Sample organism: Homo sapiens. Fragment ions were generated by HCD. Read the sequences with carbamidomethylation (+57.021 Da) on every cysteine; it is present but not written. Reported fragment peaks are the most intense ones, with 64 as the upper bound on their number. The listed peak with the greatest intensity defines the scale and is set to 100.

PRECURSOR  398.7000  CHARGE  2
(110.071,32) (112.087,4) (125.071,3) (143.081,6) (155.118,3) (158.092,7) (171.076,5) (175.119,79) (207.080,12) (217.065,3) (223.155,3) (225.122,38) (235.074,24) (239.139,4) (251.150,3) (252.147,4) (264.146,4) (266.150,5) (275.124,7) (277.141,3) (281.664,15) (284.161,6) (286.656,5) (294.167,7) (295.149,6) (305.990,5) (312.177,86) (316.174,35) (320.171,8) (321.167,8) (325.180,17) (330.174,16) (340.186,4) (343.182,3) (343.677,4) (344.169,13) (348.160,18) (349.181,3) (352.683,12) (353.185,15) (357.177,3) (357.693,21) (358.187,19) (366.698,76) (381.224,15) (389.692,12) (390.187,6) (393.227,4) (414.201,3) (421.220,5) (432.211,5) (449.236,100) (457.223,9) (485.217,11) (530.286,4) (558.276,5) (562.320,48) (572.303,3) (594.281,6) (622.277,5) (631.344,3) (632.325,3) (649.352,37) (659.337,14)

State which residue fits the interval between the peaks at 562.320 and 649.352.
Difference 87.032, in line with serine (S) (residue mass 87.032).

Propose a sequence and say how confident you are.
M(ox)SLHHR (90%)

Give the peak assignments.
- 175.119: y1
- 312.177: y2
- 449.236: y3
- 562.320: y4
- 281.664: y4 2+
- 649.352: y5
- 325.180: y5 2+
- 235.074: b2
- 348.160: b3
- 485.217: b4
- 622.277: b5
- 158.092: y1-NH3
- 294.167: y2-H2O
- 295.149: y2-NH3
- 432.211: y3-NH3
- 631.344: y5-H2O
- 632.325: y5-NH3
- 316.174: y5-H2O 2+
- 171.076: b2-CH4SO
- 217.065: b2-H2O
- 284.161: b3-CH4SO
- 421.220: b4-CH4SO
- 558.276: b5-CH4SO
- 207.080: a2
- 457.223: a4
- 594.281: a5
- 366.698: precursor-CH4SO 2+
- 389.692: precursor-H2O 2+
- 390.187: precursor-NH3 2+
- 223.155: int. LH-CO
- 251.150: int. LH
- 275.124: int. HH
- 110.071: imm. H
- 112.087: imm. R-NH3

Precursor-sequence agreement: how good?
From the calculated m/z, 398.6978, an error of +5.6 ppm follows.

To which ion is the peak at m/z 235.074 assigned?
m/z 235.074 is labelled b2, which refers to the first 2 residues (MS), charge 1+.

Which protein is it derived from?
Platelet-activating factor acetylhydrolase IB subunit alpha1 (PAFAH1B3, Q15102), residues 24 to 29.

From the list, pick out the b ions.
b2, b3, b4 and b5.